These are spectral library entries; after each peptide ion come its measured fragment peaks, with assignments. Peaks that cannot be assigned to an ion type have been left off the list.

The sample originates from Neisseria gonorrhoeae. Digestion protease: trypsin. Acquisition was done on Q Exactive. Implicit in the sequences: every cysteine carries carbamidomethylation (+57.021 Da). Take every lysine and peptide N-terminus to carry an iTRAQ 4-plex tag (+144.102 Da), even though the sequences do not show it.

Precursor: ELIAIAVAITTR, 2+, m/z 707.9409
145.109/437 [cleaved tag];
175.119/331 [y(1)];
246.157/380 [a(1)];
274.152/702 [b(1)];
359.240/100 [a(2)];
387.237/523 [b(2)];
472.324/113 [a(3)];
500.322/345 [b(3)];
571.359/476 [b(4)];
660.404/110 [y(6)];
714.411/149 [y(7)-NH3];
731.440/470 [y(7)];
755.479/103 [b(6)];
844.532/498 [y(8)];
915.562/999 [y(9)];
1028.646/450 [y(10)];
1141.727/403 [y(11)];
1414.880/512 [precursor]
Confidence: 0.99

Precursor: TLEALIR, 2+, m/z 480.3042
112.087/25 [R-NH3 immonium];
145.109/110 [cleaved tag];
158.092/75 [y(1)-NH3];
175.119/425 [y(1)];
218.162/247 [a(1)];
246.157/186 [b(1)];
271.177/166 [y(2)-NH3];
288.202/41 [y(2)];
314.170/208 [internal LEA];
331.246/25 [a(2)];
359.240/56 [b(2)];
384.260/72 [y(3)-NH3];
401.287/35 [y(3)];
427.256/30 [internal LEAL];
455.301/49 [y(4)-NH3];
460.290/36 [a(3)];
472.324/419 [y(4)];
488.284/310 [b(3)];
559.321/546 [b(4)];
583.354/47 [y(5)-H2O];
601.367/261 [y(5)];
672.405/170 [b(5)];
714.450/551 [y(6)];
959.602/999 [precursor]
Confidence: 0.99

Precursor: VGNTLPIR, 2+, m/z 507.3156
145.109/226 [cleaved tag];
172.072/28 [internal GN];
175.119/273 [y(1)];
183.149/152 [internal LP-CO];
211.144/111 [internal LP];
216.183/108 [a(1)];
244.177/70 [b(1)];
255.108/48 [internal GNT-H2O];
271.176/69 [y(2)-NH3];
273.119/85 [internal GNT];
368.229/495 [y(3)-NH3];
385.255/206 [y(3)];
387.248/25 [a(3)];
415.243/98 [b(3)];
481.313/25 [y(4)-NH3];
488.297/50 [a(4)];
498.279/189 [b(4)-H2O];
498.341/54 [y(4)];
498.803/40 [precursor-NH3^2+];
516.290/185 [b(4)];
599.389/93 [y(5)];
601.378/47 [a(5)];
611.361/54 [b(5)-H2O];
629.373/154 [b(5)];
696.400/29 [y(6)-NH3];
713.431/53 [y(6)];
726.426/46 [b(6)];
753.426/48 [y(7)-NH3];
770.450/999 [y(7)];
1013.622/831 [precursor]
Confidence: 0.99

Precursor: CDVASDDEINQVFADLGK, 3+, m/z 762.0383
120.081/92 [F immonium];
145.109/69 [cleaved tag];
228.134/45 [internal IN];
243.109/113 [internal NQ];
245.077/41 [internal DE];
277.145/23 [a(1)];
291.215/188 [y(1)];
305.140/56 [b(1)];
318.093/29 [internal SDD];
334.139/69 [internal FAD];
342.178/32 [internal NQV];
348.237/412 [y(2)];
420.167/361 [b(2)];
447.135/24 [internal SDDE];
461.321/456 [y(3)];
491.241/45 [a(3)];
519.237/390 [b(3)];
576.348/265 [y(4)];
590.273/418 [b(4)];
647.384/302 [y(5)];
659.293/67 [b(5)-H2O];
677.304/109 [b(5)];
776.443/37 [y(6)-H2O];
792.329/223 [b(6)];
794.453/788 [y(6)];
889.342/23 [b(7)-H2O];
893.522/185 [y(7)];
907.359/588 [b(7)];
1004.556/51 [y(8)-NH3];
1008.400/88 [a(8)];
1018.388/64 [b(8)-H2O];
1021.578/29 [y(8)];
1036.402/999 [b(8)];
1135.629/33 [y(9)];
1149.484/227 [b(9)];
1263.531/98 [b(10)];
1374.567/39 [b(11)-NH3];
1391.586/256 [b(11)];
1473.623/22 [b(12)-NH3];
1490.654/30 [b(12)]
Confidence: 0.99